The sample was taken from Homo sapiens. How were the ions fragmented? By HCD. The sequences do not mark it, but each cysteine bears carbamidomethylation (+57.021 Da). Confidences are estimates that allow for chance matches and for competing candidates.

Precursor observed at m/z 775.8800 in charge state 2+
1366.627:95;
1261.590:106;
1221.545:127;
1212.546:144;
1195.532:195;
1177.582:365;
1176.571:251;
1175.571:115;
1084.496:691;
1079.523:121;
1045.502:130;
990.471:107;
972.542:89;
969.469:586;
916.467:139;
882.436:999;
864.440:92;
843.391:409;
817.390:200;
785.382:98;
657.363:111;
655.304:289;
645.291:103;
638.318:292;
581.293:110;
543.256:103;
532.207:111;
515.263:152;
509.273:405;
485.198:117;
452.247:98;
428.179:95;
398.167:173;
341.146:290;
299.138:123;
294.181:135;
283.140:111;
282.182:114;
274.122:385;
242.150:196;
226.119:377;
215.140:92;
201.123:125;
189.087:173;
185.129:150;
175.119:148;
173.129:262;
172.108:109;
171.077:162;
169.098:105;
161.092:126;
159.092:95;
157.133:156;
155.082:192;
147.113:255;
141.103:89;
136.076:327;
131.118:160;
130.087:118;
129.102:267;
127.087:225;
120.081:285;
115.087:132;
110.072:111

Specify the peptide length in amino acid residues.
A total of 15 residues.

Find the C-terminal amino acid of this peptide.
Lysine, symbol K.

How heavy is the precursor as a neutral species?
1549.745 Da, where the mass equals 2 times (m/z − 1.00728).

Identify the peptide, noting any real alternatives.
IAGPQDSPFEGGTFK
Probability correct: 99%

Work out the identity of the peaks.
120.08 (Imm-F); 127.09 (int(GP-CO)); 129.10 (y1-H2O); 130.09 (y1-NH3); 147.11 (y1); 155.08 (int(GP)); 157.13 (a2); 185.13 (b2); 226.12 (int(PQ)); 242.15 (b3); 283.14 (int(GPQ)); 294.18 (y2); 341.15 (int(PQD)); 398.17 (int(GPQD)); 428.18 (int(PQDS)); 452.25 (y4); 509.27 (y5); 638.32 (y6); 655.30 (y12 2+); 785.38 (y7); 882.44 (y8); 969.47 (y9); 1084.50 (y10); 1195.53 (y11-NH3); 1212.55 (y11); 1366.63 (y13)

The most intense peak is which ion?
The ion at m/z 882.436 is y8, corresponding to the last 8 residues (PFEGGTFK), charge 1+.

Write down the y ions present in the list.
y1, y2, y4, y5, y6, y7, y8, y9, y10, y11, y12 and y13.